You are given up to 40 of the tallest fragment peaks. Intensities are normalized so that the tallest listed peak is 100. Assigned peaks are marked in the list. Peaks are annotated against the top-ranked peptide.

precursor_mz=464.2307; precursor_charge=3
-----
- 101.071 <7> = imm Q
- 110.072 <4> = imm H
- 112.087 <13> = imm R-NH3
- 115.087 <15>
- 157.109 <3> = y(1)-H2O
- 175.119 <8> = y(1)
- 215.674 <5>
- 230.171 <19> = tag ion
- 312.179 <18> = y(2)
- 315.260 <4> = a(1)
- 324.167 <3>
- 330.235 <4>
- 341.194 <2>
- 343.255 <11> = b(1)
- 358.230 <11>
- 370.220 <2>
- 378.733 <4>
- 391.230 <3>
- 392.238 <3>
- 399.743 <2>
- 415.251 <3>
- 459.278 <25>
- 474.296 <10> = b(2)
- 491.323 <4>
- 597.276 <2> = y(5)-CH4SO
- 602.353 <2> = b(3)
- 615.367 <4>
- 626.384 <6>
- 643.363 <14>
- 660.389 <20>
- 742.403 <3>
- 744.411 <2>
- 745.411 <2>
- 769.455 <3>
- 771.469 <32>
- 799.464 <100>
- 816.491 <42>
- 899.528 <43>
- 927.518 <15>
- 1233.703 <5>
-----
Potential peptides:
* (tmt)-IMQQM(ox)SDHR: 0.90
Chemical formula: C53[13C]4H96N17[15N]O18S2
Calculated monoisotopic mass: 1389.6696 Da
Backbone bonds with an ion: 5 of 8
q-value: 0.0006
Source protein: N(G),N(G)-dimethylarginine dimethylaminohydrolase 1 (DDAH1, O94760)
Residues: 200-208
Order taken from the database: Q4-D7

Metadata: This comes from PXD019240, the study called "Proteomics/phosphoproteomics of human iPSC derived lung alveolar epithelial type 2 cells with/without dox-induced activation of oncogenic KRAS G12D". Sample from Homo sapiens. Protease: trypsin. Instrument: Q Exactive HF-X. Processing: isotope clusters collapsed and converted to charge 1; other peaks left as measured.